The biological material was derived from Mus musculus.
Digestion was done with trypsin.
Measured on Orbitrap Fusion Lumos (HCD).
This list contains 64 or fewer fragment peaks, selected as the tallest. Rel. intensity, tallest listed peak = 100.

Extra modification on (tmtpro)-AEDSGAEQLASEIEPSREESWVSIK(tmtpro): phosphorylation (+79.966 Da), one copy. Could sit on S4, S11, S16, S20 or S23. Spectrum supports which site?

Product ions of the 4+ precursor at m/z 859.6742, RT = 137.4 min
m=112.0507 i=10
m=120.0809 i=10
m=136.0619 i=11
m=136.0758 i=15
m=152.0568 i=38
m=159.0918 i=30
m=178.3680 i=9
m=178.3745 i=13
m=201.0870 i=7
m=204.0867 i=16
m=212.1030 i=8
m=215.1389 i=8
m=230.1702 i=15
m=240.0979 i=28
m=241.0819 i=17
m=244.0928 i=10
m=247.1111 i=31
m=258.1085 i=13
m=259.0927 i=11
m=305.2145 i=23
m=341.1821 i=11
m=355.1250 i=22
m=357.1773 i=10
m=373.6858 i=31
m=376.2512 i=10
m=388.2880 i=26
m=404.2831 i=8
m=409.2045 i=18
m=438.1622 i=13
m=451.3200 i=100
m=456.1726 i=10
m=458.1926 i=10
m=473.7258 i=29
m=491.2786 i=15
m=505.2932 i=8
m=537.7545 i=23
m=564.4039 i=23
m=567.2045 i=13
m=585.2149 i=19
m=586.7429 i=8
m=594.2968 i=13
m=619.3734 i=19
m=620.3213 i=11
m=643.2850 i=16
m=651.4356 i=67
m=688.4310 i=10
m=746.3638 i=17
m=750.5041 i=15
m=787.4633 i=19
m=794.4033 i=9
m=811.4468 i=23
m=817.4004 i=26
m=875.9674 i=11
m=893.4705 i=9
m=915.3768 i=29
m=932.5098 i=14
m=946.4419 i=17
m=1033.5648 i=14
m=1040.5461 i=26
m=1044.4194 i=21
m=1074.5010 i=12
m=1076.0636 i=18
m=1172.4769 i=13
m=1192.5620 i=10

(tmtpro)-AEDS(ph)GAEQLASEIEPSREESWVSIK(tmtpro), with S4 as the site. Localization to S4 is in line with b6 at 915.3768, y15²⁺ at 1040.5461 and b7 at 1044.4194; localization to S11 is not. y11²⁺ at 811.4468, b6 at 915.3768 and y15²⁺ at 1040.5461: consistent with S4, not with S16. y11²⁺ at 811.4468, b6 at 915.3768 and y15²⁺ at 1040.5461 can be matched with the modification on S4, but not with it on S20.

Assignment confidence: confident
Peaks accounted for:
m/z 451.3200: y1
m/z 564.4039: y2
m/z 651.4356: y3
m/z 750.5041: y4
m/z 811.4468: y11²⁺
m/z 875.9674: y12²⁺
m/z 932.5098: y13²⁺
m/z 1040.5461: y15²⁺
m/z 1076.0636: y16²⁺
m/z 376.2512: b1
m/z 505.2932: b2
m/z 620.3213: b3
m/z 915.3768: b6
m/z 1044.4194: b7
m/z 1172.4769: b8
m/z 746.3638: b5-H3PO4
m/z 817.4004: b6-H3PO4
m/z 946.4419: b7-H3PO4
m/z 1074.5010: b8-H3PO4
m/z 201.0870: int(AE)
m/z 240.0979: int(EQ-H2O)
m/z 241.0819: int(EE-H2O)
m/z 258.1085: int(EQ)
m/z 259.0927: int(EE)
m/z 159.0918: imm. W
m/z 305.2145: tag ion